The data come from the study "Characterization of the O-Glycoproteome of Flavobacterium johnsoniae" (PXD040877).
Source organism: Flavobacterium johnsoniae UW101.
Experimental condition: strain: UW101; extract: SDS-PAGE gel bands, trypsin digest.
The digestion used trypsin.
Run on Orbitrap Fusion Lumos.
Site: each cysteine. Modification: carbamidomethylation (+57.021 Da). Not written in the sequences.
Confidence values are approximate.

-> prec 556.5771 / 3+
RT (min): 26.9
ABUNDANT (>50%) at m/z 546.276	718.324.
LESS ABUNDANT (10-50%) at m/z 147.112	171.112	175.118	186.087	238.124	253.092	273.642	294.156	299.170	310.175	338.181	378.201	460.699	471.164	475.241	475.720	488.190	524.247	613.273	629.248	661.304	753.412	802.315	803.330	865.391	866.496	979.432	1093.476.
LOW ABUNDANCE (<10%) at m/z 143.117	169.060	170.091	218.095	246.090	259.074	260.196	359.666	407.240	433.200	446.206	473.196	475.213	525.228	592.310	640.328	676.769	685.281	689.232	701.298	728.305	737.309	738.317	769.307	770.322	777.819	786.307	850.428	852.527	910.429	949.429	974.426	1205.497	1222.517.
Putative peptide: IGQM(+15.99)ENNFGDAH(+15.99)FR - weak, 45%
Peak identities: y1 175.118; y3 475.241; y3(2+) 238.124; y4 546.276; y4(2+) 273.642; y5 661.304; y6 718.324; y6(2+) 359.666; y7 865.391; y7(2+) 433.200; y8 979.432; y9 1093.476; y10 1222.517; y11(2+) 685.281; y13(2+) 777.819; b2 171.112; b3 299.170; b4 446.206; b7 803.330; y6-NH3 701.298; y10-NH3 1205.497; y11-NH3(2+) 676.769; y13-NH3(2+) 769.307; b7-NH3 786.307; a2 143.117; int(GQ) 186.087